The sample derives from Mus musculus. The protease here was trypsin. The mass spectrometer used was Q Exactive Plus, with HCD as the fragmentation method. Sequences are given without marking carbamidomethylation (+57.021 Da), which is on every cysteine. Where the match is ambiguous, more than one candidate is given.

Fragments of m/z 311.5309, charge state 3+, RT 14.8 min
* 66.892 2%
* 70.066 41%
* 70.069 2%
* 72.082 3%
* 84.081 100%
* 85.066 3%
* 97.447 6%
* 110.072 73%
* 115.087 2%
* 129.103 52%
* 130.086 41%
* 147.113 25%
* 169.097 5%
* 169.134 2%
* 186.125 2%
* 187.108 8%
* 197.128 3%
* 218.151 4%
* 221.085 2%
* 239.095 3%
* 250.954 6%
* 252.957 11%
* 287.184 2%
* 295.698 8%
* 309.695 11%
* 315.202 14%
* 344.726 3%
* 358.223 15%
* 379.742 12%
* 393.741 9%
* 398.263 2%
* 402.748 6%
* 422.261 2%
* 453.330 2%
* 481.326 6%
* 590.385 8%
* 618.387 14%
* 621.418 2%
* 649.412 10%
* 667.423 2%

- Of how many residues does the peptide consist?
  8 residues long.

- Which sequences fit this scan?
  HKRPVPAK (confidence 99%)

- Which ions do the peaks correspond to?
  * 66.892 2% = ?
* 70.066 41% = imm P
* 70.069 2% = ?
* 72.082 3% = imm V
* 84.081 100% = imm K-NH3
* 85.066 3% = ?
* 97.447 6% = ?
* 110.072 73% = imm H
* 115.087 2% = ?
* 129.103 52% = y1-H2O
* 130.086 41% = y1-NH3
* 147.113 25% = y1
* 169.097 5% = int. PA
* 169.134 2% = int. PV-CO
* 186.125 2% = ?
* 187.108 8% = ?
* 197.128 3% = int. PV
* 218.151 4% = y2
* 221.085 2% = ?
* 239.095 3% = ?
* 250.954 6% = ?
* 252.957 11% = ?
* 287.184 2% = ?
* 295.698 8% = ?
* 309.695 11% = b5 2+
* 315.202 14% = y3
* 344.726 3% = ?
* 358.223 15% = b6 2+
* 379.742 12% = ?
* 393.741 9% = b7 2+
* 398.263 2% = y7 2+
* 402.748 6% = ?
* 422.261 2% = b3
* 453.330 2% = ?
* 481.326 6% = int. KRPV
* 590.385 8% = a5
* 618.387 14% = b5
* 621.418 2% = ?
* 649.412 10% = ?
* 667.423 2% = y6